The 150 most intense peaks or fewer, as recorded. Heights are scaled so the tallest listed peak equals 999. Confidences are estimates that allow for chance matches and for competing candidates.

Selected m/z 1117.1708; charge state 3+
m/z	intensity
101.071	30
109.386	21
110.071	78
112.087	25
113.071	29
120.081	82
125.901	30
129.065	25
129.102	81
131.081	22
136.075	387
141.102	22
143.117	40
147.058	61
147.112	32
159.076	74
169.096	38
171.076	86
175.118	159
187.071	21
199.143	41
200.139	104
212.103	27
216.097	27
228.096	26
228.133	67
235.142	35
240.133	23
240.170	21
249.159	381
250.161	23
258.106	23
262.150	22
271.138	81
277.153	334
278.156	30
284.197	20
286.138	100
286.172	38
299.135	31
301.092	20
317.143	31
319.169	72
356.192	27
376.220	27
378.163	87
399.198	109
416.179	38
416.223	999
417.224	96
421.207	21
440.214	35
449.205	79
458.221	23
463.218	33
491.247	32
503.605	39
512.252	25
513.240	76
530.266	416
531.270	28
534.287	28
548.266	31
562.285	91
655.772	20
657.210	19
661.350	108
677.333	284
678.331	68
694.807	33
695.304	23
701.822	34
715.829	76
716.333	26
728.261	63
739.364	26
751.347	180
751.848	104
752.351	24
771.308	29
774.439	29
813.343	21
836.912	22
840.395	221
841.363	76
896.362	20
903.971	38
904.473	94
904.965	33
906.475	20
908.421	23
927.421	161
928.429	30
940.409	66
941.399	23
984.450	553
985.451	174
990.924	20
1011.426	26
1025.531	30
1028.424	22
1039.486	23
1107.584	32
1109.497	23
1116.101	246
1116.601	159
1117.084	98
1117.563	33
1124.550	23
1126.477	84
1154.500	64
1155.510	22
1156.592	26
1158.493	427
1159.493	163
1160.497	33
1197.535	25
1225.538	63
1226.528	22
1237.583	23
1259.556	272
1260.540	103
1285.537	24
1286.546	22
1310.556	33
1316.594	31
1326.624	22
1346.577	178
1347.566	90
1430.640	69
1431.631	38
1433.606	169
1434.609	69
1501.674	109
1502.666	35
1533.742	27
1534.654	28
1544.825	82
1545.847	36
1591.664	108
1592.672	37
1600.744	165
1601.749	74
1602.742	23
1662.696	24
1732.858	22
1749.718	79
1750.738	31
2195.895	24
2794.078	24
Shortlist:
* IYVDAVINHMCGNAVSAGTSSTC[Propionamide]GSYFNPGSR 0.90
Precursor error: -1.7 ppm
Explained intensity: 72%
Backbone bonds with an ion: 28 of 31
Assignments:
175.118 → y1
262.150 → y2
319.169 → y3
416.223 → y4
530.266 → y5
677.333 → y6
840.395 → y7
927.421 → y8
984.450 → y9
1158.493 → y10
1259.556 → y11
1346.577 → y12
1433.606 → y13
1534.654 → y14
1591.664 → y15
1662.696 → y16
1749.718 → y17
277.153 → b2
376.220 → b3
491.247 → b4
562.285 → b5
661.350 → b6
774.439 → b7
1025.531 → b9
1156.592 → b10
1316.594 → b12
1430.640 → b13
715.829 → b13^2+
1501.674 → b14
751.347 → b14^2+
1600.744 → b15
908.421 → b18^2+
399.198 → y4-NH3
512.252 → y5-H2O
513.240 → y5-NH3
249.159 → a2
534.287 → a5
101.071 → AG-CO internal
129.065 → AG internal
131.081 → SA-CO internal
159.076 → SA internal
187.071 → DA internal
200.139 → IN-CO internal
212.103 → NP internal
216.097 → SAG internal
228.133 → IN internal
284.197 → AVI internal
286.138 → VDA internal
317.143 → SAGT internal
378.163 → YVD internal
110.071 → imm. H
112.087 → imm. R-NH3
120.081 → imm. F
136.075 → imm. Y
250.161 → a2 iso1
278.156 → b2 iso1
417.224 → y4 iso1
531.270 → y5 iso1
678.331 → y6 iso1
716.333 → b13^2+ iso1
751.848 → b14^2+ iso1
752.351 → b14^2+ iso2
928.429 → y8 iso1
985.451 → y9 iso1
1159.493 → y10 iso1
1160.497 → y10 iso2
1431.631 → b13 iso1
1434.609 → y13 iso1
1502.666 → b14 iso1
1592.672 → y15 iso1
1601.749 → b15 iso1
1602.742 → b15 iso2

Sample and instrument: Species in the dataset: Mycobacterium tuberculosis and Homo sapiens. Conditions of this sample: extract: FASP tryptic digest. The digest was prepared with trypsin. Fragmentation was carried out by HCD, with Q Exactive as the instrument.